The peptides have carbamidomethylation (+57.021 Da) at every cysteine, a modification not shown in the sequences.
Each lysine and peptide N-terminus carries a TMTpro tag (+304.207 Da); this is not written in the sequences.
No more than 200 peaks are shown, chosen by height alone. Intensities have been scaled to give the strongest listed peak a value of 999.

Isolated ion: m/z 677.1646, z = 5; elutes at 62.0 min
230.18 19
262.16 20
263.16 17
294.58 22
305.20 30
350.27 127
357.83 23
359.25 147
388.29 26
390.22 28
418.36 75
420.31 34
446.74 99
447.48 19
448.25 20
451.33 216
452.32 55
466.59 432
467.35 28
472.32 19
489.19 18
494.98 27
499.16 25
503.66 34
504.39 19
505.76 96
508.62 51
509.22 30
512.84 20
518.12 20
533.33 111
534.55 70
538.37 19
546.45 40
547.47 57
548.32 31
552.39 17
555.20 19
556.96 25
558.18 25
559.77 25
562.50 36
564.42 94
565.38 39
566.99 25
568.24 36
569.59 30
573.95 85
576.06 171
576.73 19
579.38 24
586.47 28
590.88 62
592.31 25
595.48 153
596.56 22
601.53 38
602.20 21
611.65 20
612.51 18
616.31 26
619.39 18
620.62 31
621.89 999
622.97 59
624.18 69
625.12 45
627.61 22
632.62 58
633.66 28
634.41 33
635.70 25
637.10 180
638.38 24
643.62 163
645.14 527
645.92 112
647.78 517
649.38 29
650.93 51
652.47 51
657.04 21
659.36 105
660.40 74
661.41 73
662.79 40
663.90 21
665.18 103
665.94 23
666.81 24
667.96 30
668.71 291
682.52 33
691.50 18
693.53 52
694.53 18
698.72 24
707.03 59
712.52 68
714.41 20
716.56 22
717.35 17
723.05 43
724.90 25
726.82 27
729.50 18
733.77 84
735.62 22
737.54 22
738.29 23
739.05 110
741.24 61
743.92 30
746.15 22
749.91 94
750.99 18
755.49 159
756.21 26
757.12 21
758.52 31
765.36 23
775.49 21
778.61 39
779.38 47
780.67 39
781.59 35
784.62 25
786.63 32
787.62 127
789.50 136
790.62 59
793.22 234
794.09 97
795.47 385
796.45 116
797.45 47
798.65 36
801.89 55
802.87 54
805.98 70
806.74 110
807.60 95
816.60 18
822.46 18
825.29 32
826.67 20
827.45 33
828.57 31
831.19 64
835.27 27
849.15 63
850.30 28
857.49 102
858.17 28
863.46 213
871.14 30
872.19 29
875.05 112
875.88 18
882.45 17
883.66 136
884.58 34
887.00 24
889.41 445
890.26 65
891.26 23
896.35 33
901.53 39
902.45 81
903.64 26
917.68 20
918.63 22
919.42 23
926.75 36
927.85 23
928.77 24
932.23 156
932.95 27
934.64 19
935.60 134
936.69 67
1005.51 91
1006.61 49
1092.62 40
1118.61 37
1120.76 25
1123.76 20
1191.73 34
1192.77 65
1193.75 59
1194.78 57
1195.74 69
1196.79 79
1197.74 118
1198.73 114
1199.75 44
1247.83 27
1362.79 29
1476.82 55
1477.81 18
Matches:
  DLFDPIIEDR[Deamidated]HGGYKPSDEHK [0.75]
  none of these [0.25]
Observed mass: 3380.787 Da
Peaks accounted for: y11(3+) 621.89, b18(3+) 889.41, b4 795.47, y15(3+) 793.22, y1 451.33, y10(2+) or y17(3+) 863.46, y10(3+) 576.06, y14(3+) 755.49, y11(2+) 932.23, y3(2+) 359.25, b15(3+) 789.50, b4+i 796.45, b2 533.33, y8(2+) 806.74, b12(2+) 857.49, b5(2+) 446.74, b6 1005.51, y5-17 902.45, y1+i 452.32, b6+i 1006.61, b7 1118.61, b1 420.31, b9 1362.79, b8 1247.83, y5-17+i 903.64, y5 919.42

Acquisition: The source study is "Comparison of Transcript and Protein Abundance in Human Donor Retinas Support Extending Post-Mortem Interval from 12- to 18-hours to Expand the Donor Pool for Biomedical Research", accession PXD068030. Sample species: Homo sapiens. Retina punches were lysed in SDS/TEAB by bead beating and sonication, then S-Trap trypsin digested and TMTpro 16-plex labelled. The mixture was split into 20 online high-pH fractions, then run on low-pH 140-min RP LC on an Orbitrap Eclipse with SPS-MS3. Recorded for this sample: material: retina (macular punch inferior to fovea); mixed in multiplex: post-mortem interval 12 h and 18 h, 7 donors; fraction: high pH fraction 27% acetonitrile. Proteins were cut into peptides with trypsin. Recorded with CID fragmentation (instrument: Orbitrap Eclipse). Fragment m/z values are accurate only to about 0.5.